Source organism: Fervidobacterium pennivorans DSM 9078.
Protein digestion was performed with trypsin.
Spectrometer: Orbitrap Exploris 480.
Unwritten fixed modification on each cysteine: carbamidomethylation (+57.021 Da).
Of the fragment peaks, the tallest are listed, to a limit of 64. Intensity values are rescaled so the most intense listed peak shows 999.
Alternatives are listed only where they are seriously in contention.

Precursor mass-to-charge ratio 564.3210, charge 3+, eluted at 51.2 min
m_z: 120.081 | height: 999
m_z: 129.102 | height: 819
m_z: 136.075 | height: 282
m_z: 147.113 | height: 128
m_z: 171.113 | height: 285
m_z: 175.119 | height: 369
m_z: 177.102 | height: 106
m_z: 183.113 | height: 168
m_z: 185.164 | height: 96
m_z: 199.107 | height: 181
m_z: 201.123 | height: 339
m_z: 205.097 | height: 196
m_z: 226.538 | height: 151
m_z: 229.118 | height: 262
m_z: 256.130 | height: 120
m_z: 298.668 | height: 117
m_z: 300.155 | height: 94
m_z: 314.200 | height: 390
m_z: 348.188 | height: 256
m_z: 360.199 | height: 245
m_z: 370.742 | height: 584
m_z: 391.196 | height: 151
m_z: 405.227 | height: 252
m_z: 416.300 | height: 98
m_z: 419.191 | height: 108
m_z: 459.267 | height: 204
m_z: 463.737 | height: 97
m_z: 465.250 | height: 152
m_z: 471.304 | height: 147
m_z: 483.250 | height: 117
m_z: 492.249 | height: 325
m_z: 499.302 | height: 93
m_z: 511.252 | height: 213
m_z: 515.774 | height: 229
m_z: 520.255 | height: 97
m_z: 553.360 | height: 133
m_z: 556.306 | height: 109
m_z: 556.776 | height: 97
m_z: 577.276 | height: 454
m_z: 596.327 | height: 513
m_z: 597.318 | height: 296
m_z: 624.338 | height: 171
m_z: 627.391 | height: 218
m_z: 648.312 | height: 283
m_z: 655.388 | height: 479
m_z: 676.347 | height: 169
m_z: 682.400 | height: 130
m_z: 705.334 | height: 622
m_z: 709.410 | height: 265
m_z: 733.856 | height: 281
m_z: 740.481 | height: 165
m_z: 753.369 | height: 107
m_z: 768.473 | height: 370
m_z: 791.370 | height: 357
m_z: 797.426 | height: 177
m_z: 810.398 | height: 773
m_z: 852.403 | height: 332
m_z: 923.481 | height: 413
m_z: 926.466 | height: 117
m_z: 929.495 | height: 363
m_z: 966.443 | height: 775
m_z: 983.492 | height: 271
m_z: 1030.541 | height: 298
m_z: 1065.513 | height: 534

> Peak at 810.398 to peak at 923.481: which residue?
It works out to 113.083, which fits leucine or isoleucine (L/I) (residue mass 113.084).

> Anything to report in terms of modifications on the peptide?
The answer is no.

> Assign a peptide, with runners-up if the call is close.
RKVDGVILGELYGGSK (99%)

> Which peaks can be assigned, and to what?
y1-H2O 129.102, immonium Y 136.075, y1 147.113, y5++ 256.130, y4 348.188, a4 471.304, b4 499.302, y5 511.252, y6 624.338, a6 627.391, b6 655.388, a7 740.481, y7 753.369, b7 768.473, y8 810.398, y9 923.481

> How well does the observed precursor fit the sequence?
The calculated m/z is 564.3211, so the error is -0.1 ppm.

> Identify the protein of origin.
Transcriptional regulator (Ferpe_0437, H9UAN4), residues 114 to 129.

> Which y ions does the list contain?
y1, y4, y5, y6, y7, y8 and y9.

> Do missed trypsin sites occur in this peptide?
Yes, 2; the enzyme did not cut after R1 and K2.